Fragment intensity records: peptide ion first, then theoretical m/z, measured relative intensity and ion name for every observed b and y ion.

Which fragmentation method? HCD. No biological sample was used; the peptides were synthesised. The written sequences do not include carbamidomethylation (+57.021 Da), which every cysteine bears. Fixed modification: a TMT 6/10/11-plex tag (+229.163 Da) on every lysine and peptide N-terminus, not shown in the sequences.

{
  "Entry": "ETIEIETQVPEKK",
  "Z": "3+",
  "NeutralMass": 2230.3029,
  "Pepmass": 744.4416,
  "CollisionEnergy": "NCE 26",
  "mz_array": [359.213, 367.270, 376.276, 460.260, 480.318, 529.852, 573.345, 593.882, 644.405, 702.387, 708.927, 733.534, 765.469, 815.471, 829.990, 862.576, 886.532, 928.524, 937.056, 944.514, 959.629, 1045.562, 1058.697, 1173.620, 1272.688, 1416.846, 1498.784],
  "intensity_array": [15, 19, 10, 9, 100, 21, 12, 8, 25, 40, 9, 4, 13, 25, 9, 3, 4, 6, 9, 27, 88, 9, 7, 13, 14, 1, 2],
  "assignment": ["b1", "y2^2", "y1", "b2", "y4^2", "y5^2", "b3", "y6^2", "y7^2", "b4", "y8^2", "y2", "y9^2", "b5", "y10^2", "y3", "y11^2", "b12^2", "y12^2", "b6", "y4", "b7", "y5", "b8", "b9", "y8", "b11"]
}

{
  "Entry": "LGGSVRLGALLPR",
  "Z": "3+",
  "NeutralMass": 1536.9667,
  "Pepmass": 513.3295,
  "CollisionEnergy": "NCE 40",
  "mz_array": [175.119, 272.172, 343.254, 385.256, 400.276, 457.297, 485.306, 498.340, 520.824, 544.329, 569.377, 577.366, 598.367, 626.398, 633.908, 643.398, 682.435, 739.482],
  "intensity_array": [55, 15, 29, 3, 100, 10, 8, 7, 17, 27, 4, 23, 13, 30, 6, 9, 8, 19],
  "assignment": ["y1", "y2", "b1", "y3", "b2", "b3", "b8^2", "y4", "b9^2", "b4", "y5", "b10^2", "y12^2", "y6", "b11^2", "b5", "b12^2", "y7"]
}

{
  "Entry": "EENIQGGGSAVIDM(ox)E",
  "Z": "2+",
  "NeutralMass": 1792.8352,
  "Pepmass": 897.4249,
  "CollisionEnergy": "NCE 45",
  "mz_array": [148.060, 295.096, 359.213, 410.123, 488.255, 602.298, 715.382, 843.441, 900.462, 957.484, 1014.505, 1101.537, 1172.574],
  "intensity_array": [5, 15, 23, 3, 34, 100, 41, 29, 7, 6, 7, 9, 3],
  "assignment": ["y1", "y2", "b1", "y3", "b2", "b3", "b4", "b5", "b6", "b7", "b8", "b9", "b10"]
}

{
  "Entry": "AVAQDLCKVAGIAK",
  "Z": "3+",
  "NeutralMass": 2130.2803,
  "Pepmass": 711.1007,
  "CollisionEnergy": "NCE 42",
  "mz_array": [301.207, 376.276, 400.276, 447.313, 471.313, 560.397, 572.895, 599.371, 617.418, 652.910, 672.889, 688.456, 709.452, 714.398, 722.423, 757.942, 766.965, 786.453, 787.524, 827.482, 830.995, 842.995, 866.513, 878.513, 916.047],
  "intensity_array": [100, 53, 65, 47, 34, 8, 4, 14, 34, 7, 22, 42, 16, 58, 10, 7, 3, 12, 15, 12, 3, 4, 5, 2, 3],
  "assignment": ["b1", "y1", "b2", "y2", "b3", "y3", "y7^2", "b4", "y4", "y8^2", "b8^2", "y5", "y9^2", "b5", "b9^2", "b10^2", "y10^2", "b11^2", "y6", "b6", "y11^2", "b12^2", "y12^2", "b13^2", "y13^2"]
}

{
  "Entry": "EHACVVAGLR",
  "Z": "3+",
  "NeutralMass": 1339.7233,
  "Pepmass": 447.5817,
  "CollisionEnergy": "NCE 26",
  "mz_array": [175.119, 248.639, 258.169, 284.158, 288.203, 345.224, 359.213, 364.173, 387.718, 413.708, 416.262, 423.237, 463.242, 491.766, 496.272, 498.760, 515.330, 527.271, 567.309, 614.398, 727.339, 774.429, 826.408, 845.466],
  "intensity_array": [8, 33, 3, 19, 1, 19, 8, 100, 6, 43, 64, 3, 12, 1, 39, 4, 78, 4, 20, 36, 7, 19, 4, 3],
  "assignment": ["y1", "b2^2", "y5^2", "b3^2", "y2", "y3", "b1", "b4^2", "y7^2", "b5^2", "y4", "y8^2", "b6^2", "y9^2", "b2", "b7^2", "y5", "b8^2", "b3", "y6", "b4", "y7", "b5", "y8"]
}

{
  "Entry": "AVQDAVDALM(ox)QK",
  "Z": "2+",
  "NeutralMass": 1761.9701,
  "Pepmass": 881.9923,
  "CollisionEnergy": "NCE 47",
  "mz_array": [301.207, 376.276, 400.276, 504.334, 528.334, 643.361, 714.398, 813.467, 928.494, 999.531, 1112.615],
  "intensity_array": [100, 29, 47, 16, 21, 90, 32, 10, 38, 12, 2],
  "assignment": ["b1", "y1", "b2", "y2", "b3", "b4", "b5", "b6", "b7", "b8", "b9"]
}

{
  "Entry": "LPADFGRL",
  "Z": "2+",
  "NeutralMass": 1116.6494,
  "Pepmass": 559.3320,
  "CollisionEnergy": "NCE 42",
  "mz_array": [132.102, 288.203, 343.254, 345.224, 388.208, 440.307, 492.293, 493.785, 511.344, 607.320, 626.371, 678.357, 773.440, 775.410, 830.461],
  "intensity_array": [4, 3, 88, 4, 2, 4, 100, 4, 10, 7, 84, 5, 6, 58, 7],
  "assignment": ["y1", "y2", "b1", "y3", "y7^2", "b2", "y4", "b7^2", "b3", "y5", "b4", "y6", "b5", "y7", "b6"]
}

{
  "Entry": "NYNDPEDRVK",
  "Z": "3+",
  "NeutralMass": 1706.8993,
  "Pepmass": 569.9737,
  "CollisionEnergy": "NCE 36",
  "mz_array": [316.226, 344.213, 373.740, 376.276, 475.344, 486.787, 507.276, 617.289, 621.319, 682.854, 736.346, 962.442, 1077.469],
  "intensity_array": [12, 4, 16, 6, 4, 100, 2, 1, 3, 1, 51, 2, 2],
  "assignment": ["y3^2", "b1", "y4^2", "y1", "y2", "y6^2", "b2", "b8^2", "b3", "y9^2", "b4", "b6", "b7"]
}